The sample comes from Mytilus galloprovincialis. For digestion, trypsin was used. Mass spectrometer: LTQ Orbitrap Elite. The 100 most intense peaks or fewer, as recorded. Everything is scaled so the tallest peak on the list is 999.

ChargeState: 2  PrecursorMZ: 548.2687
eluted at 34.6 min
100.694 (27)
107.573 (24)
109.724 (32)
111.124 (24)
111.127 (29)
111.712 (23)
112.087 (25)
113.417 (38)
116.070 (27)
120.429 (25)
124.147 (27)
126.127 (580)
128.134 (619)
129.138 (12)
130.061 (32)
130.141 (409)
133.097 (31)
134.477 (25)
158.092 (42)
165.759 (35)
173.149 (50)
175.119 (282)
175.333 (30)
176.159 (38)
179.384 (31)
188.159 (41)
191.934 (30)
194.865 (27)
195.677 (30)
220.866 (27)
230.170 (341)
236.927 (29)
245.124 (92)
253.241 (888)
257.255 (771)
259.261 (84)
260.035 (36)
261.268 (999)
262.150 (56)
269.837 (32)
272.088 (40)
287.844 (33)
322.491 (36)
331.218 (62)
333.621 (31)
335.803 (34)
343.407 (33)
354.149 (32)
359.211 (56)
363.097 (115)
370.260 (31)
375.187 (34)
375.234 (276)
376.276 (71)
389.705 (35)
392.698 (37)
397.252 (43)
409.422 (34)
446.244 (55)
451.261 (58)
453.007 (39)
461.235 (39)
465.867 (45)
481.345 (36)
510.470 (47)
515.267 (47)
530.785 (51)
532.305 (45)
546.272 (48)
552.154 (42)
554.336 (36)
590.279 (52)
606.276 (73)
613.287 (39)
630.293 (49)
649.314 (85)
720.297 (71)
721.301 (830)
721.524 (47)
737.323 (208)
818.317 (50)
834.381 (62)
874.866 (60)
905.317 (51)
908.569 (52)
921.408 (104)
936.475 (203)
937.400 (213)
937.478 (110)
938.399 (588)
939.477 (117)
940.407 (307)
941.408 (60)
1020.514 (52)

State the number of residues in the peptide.
A total of 7 residues.

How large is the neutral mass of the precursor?
Take the m/z, subtract 1.00728, multiply what remains by 2, and you get 1094.523 Da.

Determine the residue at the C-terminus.
Arginine (R)

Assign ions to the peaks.
175.119  y1 +R
262.150  y2 +S
375.234  y3 +I
737.323  y6 +SC[Carbamidomethyl]D
359.211  b1 +[TMT6plex]-E
446.244  b2 +S
606.276  b3 +C[Carbamidomethyl]
721.301  b4 +D
834.381  b5 +I
921.408  b6 +S
158.092  y1-17
245.124  y2-17
720.297  y6-17
331.218  a1
363.097  int SC[Carbamidomethyl]D
112.087  immonium R-17
230.170  cleaved tag
126.127  tag reporter
128.134  tag reporter
129.138  tag reporter
130.141  tag reporter

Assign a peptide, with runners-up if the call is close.
1) [TMT6plex]-ESC[Carbamidomethyl]DISR	almost certain, 98%

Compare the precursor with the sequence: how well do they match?
The computed m/z is 548.2687; the error is therefore -0.1 ppm.

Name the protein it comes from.
NADP-dependent oxidoreductase domain-containing protein (MGAL_10B014845, A0A8B6GIM7), residues 59 to 65.

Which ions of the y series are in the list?
y1, y2, y3 and y6.